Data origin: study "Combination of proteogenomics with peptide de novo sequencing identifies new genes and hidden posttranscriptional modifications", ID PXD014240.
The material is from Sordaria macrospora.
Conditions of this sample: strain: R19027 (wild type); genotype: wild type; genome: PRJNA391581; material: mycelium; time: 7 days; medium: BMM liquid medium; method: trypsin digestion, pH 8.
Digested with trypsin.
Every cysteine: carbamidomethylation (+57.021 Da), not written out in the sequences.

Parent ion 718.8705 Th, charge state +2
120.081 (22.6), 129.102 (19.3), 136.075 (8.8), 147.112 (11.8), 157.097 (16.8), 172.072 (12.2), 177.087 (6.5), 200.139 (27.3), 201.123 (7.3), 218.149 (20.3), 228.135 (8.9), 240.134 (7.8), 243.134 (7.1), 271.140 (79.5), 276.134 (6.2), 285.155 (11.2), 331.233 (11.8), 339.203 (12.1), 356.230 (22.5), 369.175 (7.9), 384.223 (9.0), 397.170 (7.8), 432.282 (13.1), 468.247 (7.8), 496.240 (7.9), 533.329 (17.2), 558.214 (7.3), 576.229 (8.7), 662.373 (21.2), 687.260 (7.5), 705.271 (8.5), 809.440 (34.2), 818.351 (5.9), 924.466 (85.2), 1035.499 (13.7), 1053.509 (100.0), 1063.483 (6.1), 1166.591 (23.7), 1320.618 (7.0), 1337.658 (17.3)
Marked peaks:
147.112	y1
218.149	y2
331.233	y3
432.282	y4
533.329	y5
662.373	y6
809.440	y7
924.466	y8
1053.509	y9
1166.591	y10
1337.658	y12
157.097	b2
271.140	b3
384.223	b4
200.139	y2-H2O
201.123	y2-NH3
1035.499	y9-H2O
496.240	b5-NH3
129.102	a2
356.230	a4
172.072	int. GN
228.135	int. NL
243.134	int. LE
285.155	int. GNL
120.081	imm. F
Plausible peptides:
* VGNLEDFETTIAK (99%)
Modified residues: none | Formula: C63H101N15O23 | Calculated monoisotopic mass: 1435.7195 Da | Matched intensity: 84% | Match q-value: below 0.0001 | From protein: PCI domain-containing protein (SMACR_03664, A0A8S9A1V5) | Precursor neutral mass: 1435.726 Da | Order taken from the database: none